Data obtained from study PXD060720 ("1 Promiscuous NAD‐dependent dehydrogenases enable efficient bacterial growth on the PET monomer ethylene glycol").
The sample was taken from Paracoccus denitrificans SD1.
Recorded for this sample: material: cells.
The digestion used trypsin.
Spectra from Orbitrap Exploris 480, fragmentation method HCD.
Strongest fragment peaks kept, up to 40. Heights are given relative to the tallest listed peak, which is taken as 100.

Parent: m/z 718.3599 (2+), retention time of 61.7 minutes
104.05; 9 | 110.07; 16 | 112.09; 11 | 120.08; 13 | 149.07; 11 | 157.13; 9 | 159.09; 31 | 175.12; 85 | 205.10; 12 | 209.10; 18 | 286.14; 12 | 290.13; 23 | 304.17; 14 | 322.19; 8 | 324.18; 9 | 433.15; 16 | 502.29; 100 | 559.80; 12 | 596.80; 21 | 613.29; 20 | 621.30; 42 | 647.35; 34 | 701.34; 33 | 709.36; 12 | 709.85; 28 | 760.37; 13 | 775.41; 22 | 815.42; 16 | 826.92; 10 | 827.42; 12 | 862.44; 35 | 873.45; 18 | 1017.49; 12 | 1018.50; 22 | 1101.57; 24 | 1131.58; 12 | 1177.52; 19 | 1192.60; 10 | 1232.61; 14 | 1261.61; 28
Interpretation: WMDILRPGYER
Assignment confidence: near certain, 99%
Mods: none
Matched intensity: 57%
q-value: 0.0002
Source protein: Carbonic anhydrase (Pden_2705, A1B5J5)
Residues: 138-148
Precursor neutral mass: 1434.705 Da
Residues the ladder does not order: W1-M2, I4-R6, P7-Y9
Ion assignments: y1 at 175.12; y2 at 304.17; y5 at 621.30; y8 2+ at 502.29; y9 2+ at 559.80; b3 at 433.15; b6 at 815.42; b10 at 1261.61; y6-NH3 at 760.37; y7-NH3 at 873.45; y9-NH3 at 1101.57; y10-NH3 at 1232.61; a2 at 290.13; p-H2O 2+ at 709.36; p-NH3 2+ at 709.85; immonium M at 104.05; immonium R-NH3 at 112.09; immonium W at 159.09